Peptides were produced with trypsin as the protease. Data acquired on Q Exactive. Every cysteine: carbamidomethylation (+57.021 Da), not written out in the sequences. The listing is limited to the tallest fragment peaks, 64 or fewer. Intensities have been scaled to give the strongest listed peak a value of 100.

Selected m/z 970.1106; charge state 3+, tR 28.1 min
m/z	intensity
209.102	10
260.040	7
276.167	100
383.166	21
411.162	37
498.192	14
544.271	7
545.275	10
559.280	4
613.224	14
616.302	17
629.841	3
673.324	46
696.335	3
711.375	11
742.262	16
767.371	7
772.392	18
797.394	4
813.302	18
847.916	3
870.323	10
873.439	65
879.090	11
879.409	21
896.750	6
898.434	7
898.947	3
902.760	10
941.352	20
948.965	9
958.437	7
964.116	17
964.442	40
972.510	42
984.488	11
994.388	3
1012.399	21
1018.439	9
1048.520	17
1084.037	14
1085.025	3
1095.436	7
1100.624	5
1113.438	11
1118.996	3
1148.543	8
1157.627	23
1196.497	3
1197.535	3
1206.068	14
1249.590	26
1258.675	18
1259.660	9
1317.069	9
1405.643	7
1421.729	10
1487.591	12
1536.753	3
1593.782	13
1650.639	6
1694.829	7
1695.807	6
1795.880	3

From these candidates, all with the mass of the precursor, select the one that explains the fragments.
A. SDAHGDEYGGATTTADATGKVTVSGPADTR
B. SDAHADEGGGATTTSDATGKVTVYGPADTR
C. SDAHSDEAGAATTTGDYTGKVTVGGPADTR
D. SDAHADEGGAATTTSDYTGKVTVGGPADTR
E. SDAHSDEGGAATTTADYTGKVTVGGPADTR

(C)

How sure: almost certain
Marked peaks: y2 = 276.17 | y9 = 873.44 | y7 = 673.32 | y10 = 972.51 | prec-NH3+++ = 964.44 | b4 = 411.16 | y26++ = 1249.59 | y12 = 1157.63 | a4 = 383.17 | b11 = 1012.40 | b10 = 941.35 | b8 = 813.30 | y8 = 772.39 | y13 = 1258.68 | prec-H2O+++ = 964.12 | y6 = 616.30 | y22++ = 1048.52 | b7 = 742.26 | y23++ = 1084.04 | y25++ = 1206.07 | b6 = 613.22 | b5 = 498.19 | y16 = 1593.78 | b16 = 1487.59 | y14++ = 711.38 | y20++ = 984.49 | b12 = 1113.44 | internal AH = 209.10 | y28+++ = 902.76 | y14 = 1421.73 | b9 = 870.32 | y19++ = 948.97 | b21++ = 1018.44 | b28++ = 1317.07 | y24++ = 1148.54 | y17 = 1694.83 | y18++ = 898.43 | b12-H2O = 1095.44 | b17 = 1650.64 | y11 = 1100.62 | y16++ = 797.39 | y5 = 559.28 | y18 = 1795.88 | y17++ = 847.92 | y25-NH3++ = 1197.54 | y13++ = 629.84 | b13-H2O = 1196.50 | y15 = 1536.75 | b11-H2O = 994.39